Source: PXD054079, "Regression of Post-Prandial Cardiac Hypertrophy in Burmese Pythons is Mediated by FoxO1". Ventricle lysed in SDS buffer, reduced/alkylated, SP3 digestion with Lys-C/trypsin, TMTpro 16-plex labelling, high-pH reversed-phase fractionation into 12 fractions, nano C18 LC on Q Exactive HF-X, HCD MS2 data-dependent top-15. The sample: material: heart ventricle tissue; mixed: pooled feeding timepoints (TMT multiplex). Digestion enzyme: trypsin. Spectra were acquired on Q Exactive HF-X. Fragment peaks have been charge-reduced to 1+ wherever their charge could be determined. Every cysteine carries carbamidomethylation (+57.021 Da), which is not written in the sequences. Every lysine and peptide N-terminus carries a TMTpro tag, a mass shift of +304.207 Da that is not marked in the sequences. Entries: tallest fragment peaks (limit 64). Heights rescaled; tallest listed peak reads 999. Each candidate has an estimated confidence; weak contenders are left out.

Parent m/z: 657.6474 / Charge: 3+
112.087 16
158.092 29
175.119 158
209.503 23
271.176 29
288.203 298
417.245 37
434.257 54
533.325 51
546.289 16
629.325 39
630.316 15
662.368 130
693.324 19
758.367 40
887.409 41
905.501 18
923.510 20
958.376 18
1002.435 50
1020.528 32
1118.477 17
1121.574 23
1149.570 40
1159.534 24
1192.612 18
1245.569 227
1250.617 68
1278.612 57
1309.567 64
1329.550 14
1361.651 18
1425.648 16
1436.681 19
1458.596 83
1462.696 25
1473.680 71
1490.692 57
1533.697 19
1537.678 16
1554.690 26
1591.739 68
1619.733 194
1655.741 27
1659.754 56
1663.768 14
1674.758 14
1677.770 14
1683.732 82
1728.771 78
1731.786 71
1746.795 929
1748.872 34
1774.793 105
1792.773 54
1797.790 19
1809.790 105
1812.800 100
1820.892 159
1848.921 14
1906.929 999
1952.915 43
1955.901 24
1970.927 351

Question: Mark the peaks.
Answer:
  175.119 y1 +R
  288.203 y2 +I
  417.245 y3 +E
  546.289 y4 +E
  693.324 y5 +M[Oxidation]
  1309.567 y10
  1537.678 y12 +VE
  434.257 b1 +E
  533.325 b2 +V
  662.368 b3 +E
  905.501 b5 +SR
  1020.528 b6 +D
  1149.570 b7 +E
  1278.612 b8 +E
  1425.648 b9 +M[Oxidation]
  1554.690 b10 +E
  1683.732 b11 +E
  158.092 y1-NH3
  271.176 y2-NH3
  629.325 y5-CH4SO
  758.367 y6-CH4SO
  887.409 y7-CH4SO
  1002.435 y8-CH4SO
  1245.569 y10-CH4SO
  1473.680 y12-CH4SO
  1361.651 b9-CH4SO
  1490.692 b10-CH4SO
  1619.733 b11-CH4SO
  1121.574 a7
  1250.617 a8
  1655.741 a11
  1970.927 parent
  112.087 imm. R-NH3

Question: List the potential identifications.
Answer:
1. EVESRDEEM[Oxidation]EEIR: 99%

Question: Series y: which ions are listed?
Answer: y1, y2, y3, y4, y5, y10 and y12.

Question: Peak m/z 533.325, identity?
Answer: The ion observed at m/z 533.325 is b2. It represents the first 2 residues (EV), charge 1+.

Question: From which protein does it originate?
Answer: Unconventional myosin-XVIIIa-like (LOC103067365, A0A9F2WHY3), residues 143 to 155.

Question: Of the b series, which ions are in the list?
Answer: b1, b2, b3, b5, b6, b7, b8, b9, b10 and b11.